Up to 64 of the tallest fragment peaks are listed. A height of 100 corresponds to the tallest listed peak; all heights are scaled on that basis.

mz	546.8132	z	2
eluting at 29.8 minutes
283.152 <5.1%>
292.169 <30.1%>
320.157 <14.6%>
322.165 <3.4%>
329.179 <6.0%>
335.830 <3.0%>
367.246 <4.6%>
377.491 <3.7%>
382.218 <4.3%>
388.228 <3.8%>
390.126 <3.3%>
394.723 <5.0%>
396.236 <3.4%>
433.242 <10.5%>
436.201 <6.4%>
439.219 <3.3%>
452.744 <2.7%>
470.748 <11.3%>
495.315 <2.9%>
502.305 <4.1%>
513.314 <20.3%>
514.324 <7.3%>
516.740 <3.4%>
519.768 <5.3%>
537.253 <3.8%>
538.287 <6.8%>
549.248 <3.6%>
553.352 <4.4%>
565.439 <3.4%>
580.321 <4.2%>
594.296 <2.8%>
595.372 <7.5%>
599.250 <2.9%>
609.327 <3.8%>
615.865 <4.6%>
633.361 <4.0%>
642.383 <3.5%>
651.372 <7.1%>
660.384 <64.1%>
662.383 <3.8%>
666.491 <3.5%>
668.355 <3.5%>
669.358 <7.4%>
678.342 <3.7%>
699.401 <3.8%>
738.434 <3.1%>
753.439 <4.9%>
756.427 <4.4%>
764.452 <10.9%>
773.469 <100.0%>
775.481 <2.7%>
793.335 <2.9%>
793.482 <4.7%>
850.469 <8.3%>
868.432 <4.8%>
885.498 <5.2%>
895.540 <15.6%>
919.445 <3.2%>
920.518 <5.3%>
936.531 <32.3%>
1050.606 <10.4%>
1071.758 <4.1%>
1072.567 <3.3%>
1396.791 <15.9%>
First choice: [+57.0215]-VYLFLQPR - fairly high
Chemical formula: C53H81N13O12 | Calculated monoisotopic mass: 1091.6128 Da | Species: Homo sapiens | Measured neutral mass: 1091.612 Da | Residues the ladder does not order: L5-R8
Fragment ions: {"773.469": "y6", "660.384": "y5", "936.531": "y7", "292.169": "a2", "513.314": "y4", "320.157": "b2", "433.242": "b3", "382.218": "y3-H2O", "580.321": "b4", "502.305": "int LFLQ"}

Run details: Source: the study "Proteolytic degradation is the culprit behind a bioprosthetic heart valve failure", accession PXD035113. The sample derives from Homo sapiens. The study asks which factors drive structural valve deterioration of bioprosthetic heart valves fixed with ethylene glycol diglycidyl ether (EGDE) instead of glutaraldehyde. Proteomes of EGDE-treated bioprosthetic valves explanted because of structural valve deterioration were compared with native aortic valves excised for calcific aortic valve disease. Protease for the digest: trypsin. The instrument used was maXis.